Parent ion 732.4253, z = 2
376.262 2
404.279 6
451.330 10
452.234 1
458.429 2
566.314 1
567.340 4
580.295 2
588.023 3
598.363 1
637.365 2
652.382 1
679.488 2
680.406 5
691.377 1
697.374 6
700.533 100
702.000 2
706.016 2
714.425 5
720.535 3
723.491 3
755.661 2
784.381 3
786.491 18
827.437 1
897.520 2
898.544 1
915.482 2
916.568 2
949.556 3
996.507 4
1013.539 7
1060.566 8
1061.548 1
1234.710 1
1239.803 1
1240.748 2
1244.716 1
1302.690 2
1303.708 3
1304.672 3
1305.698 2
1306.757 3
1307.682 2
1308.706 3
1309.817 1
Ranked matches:
1. [+304.2071]-VYIM[+15.9949]ADK[+304.2071] - secure, 99%
Chemical formula: C54[13C]14H112N10[15N]4O18S | Calculated mass: 1462.8351 Da | Error: +0.7 ppm | Explained intensity: 20% | Source protein: Green fluorescent protein (GFP, P42212) | Position in protein: 150-156 | Organism: Aequorea victoria | Measured neutral mass: 1462.836 Da | Termini: one end was not made by the enzyme
Peaks accounted for: 451.330 y1 | 637.365 y3 | 784.381 y4 | 897.520 y5 | 1060.566 y6 | 404.279 b1 | 567.340 b2 | 680.406 b3 | 827.437 b4 | 1013.539 b6

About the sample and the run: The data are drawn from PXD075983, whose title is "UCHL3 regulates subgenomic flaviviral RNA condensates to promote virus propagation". Sample from Homo sapiens. Experimental condition: strain: HEK293; material: streptavidin pulldown of cell lysate; extract: biotinylated proteins (BASU proximity labelling, streptavidin enrichment); mixed conditions: ZIKV sfRNA-BoxB or control RNA motif, Zika virus or mock infection. enzyme=trypsin. Spectra were acquired by CID fragmentation; the instrument was Q Exactive HF.